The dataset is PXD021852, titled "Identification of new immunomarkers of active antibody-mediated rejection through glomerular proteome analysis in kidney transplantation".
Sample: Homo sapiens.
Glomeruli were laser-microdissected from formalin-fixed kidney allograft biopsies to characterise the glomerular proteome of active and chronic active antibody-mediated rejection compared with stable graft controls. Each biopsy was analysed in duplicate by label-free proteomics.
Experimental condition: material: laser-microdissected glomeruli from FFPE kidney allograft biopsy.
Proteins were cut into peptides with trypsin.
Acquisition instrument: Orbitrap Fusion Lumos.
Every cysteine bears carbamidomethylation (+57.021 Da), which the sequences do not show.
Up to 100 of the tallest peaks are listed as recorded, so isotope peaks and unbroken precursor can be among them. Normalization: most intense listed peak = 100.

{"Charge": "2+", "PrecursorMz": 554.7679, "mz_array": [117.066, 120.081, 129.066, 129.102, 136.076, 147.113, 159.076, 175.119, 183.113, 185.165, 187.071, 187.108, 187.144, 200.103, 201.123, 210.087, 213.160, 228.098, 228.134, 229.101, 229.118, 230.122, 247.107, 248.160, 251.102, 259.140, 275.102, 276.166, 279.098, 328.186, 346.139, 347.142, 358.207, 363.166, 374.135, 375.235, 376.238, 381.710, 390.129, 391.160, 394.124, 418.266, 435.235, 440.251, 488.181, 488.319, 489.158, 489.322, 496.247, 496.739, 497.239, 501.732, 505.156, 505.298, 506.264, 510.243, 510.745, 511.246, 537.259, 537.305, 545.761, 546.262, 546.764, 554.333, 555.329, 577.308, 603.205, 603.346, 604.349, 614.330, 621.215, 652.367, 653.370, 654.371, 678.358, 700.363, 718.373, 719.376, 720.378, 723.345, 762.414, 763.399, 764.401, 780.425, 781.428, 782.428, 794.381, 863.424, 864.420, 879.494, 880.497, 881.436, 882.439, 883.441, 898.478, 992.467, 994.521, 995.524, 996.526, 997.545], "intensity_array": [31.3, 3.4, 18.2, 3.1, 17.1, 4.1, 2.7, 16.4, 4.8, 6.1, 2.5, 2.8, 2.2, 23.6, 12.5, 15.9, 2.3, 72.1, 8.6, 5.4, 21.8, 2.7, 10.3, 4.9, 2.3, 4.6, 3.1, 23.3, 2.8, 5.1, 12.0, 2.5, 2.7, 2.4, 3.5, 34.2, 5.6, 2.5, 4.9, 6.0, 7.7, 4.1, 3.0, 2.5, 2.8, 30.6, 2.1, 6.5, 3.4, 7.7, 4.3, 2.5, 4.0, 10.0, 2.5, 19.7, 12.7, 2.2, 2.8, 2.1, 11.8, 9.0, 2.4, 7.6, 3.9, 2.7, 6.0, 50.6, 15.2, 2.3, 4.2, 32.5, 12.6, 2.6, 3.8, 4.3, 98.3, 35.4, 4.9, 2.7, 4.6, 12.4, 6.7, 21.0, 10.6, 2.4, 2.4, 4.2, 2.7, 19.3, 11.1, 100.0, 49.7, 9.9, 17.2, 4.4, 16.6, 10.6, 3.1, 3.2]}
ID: [Formyl]-AQYDDIVTR
Certainty: 0.85
Explained intensity: 66%
Bonds covered: 7 of 8
Order not fixed by the main ion series: A1-Q2
Peak identities: 136.076 -> immonium Y; 175.119 -> y1; 183.113 -> int(VT-H2O); 185.165 -> int(IV-CO); 200.103 -> a2; 201.123 -> int(VT); 210.087 -> b2-H2O; 213.160 -> int(IV); 228.098 -> b2; 229.101 -> b2 M+1; 229.118 -> int(DI); 230.122 -> int(DI) M+1; 251.102 -> int(YD-CO); 259.140 -> y2-NH3; 276.166 -> y2; 279.098 -> int(YD); 328.186 -> int(DIV); 358.207 -> y3-NH3; 363.166 -> a3; 374.135 -> b3-NH3; 375.235 -> y3; 376.238 -> y3 M+1; 391.160 -> b3; 394.124 -> int(YDD); 488.181 -> b4-H2O; 488.319 -> y4; 489.158 -> b4-NH3; 489.322 -> y4 M+1; 496.247 -> y8-H2O++; 496.739 -> y8-NH3++; 497.239 -> y8-NH3++ M+1; 545.761 -> parent-H2O++; 546.262 -> parent-H2O++ M+1; 546.764 -> parent-H2O++ M+2; 603.205 -> b5-H2O; 603.346 -> y5; 604.349 -> y5 M+1; 621.215 -> b5; 700.363 -> y6-H2O; 718.373 -> y6; 719.376 -> y6 M+1; 720.378 -> y6 M+2; 863.424 -> y7-H2O; 864.420 -> y7-H2O M+1; 881.436 -> y7; 882.439 -> y7 M+1; 883.441 -> y7 M+2; 992.467 -> y8-NH3